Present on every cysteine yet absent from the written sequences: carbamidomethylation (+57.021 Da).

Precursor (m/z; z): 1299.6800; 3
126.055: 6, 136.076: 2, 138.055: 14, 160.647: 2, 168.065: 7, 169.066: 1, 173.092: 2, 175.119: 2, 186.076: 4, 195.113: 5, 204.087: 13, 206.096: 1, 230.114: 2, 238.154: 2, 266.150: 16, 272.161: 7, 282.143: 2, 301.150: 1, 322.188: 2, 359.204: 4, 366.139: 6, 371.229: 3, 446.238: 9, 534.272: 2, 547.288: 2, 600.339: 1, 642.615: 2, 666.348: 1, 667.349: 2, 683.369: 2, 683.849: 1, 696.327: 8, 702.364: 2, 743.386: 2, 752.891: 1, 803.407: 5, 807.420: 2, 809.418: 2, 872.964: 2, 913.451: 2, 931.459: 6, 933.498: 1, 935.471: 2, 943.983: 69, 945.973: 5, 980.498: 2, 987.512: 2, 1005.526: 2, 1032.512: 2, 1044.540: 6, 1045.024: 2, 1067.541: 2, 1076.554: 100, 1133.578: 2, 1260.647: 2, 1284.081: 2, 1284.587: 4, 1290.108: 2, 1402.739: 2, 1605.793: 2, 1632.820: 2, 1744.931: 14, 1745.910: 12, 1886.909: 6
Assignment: TAVVQTTPPHDLAATQIPPAPPSPSIQGQSVLSYSPSR at M+1 - good, 90%
PTMs: none
Elemental formula: C172H275N47O56
Calculated monoisotopic mass: 3895.0116 Da
Protein match: Transmembrane protein 209 (TMEM209, Q96SK2)
Location: 109-146
Organism: Homo sapiens
Precursor neutral mass: 3896.018 Da (M+1 peak)
Explained peaks: y1 (175.12); y3 (359.20); y4 (446.24); y6 (696.33); y7 (809.42); y15 (1605.79); y15(2+) (803.41); y18(2+) (943.98); y21(2+) (1076.55); b2 (173.09); b3 (272.16); b4 (371.23); b6 (600.34); b12 (1260.65); b13(2+) (666.35); b14 (1402.74); b17 (1744.93); b17(2+) (872.96); b20(2+) (1005.53); y13-H2O(2+) (702.36); y18-NH3(2+) (935.47); y21-H2O(2+) (1067.54); b7-H2O (683.37); b15-H2O(2+) (743.39); b16-H2O(2+) (807.42); int PP (195.11); int QT (230.11); int PPA (266.15); int PPS (282.14); int ATQ (301.15); int PPAPPS (547.29); immonium Y (136.08)

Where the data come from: The sample was taken from Homo sapiens. Conditions of this sample: material: ejaculated spermatozoa. Proteins were proteolysed with trypsin. Precursors were fragmented using HCD.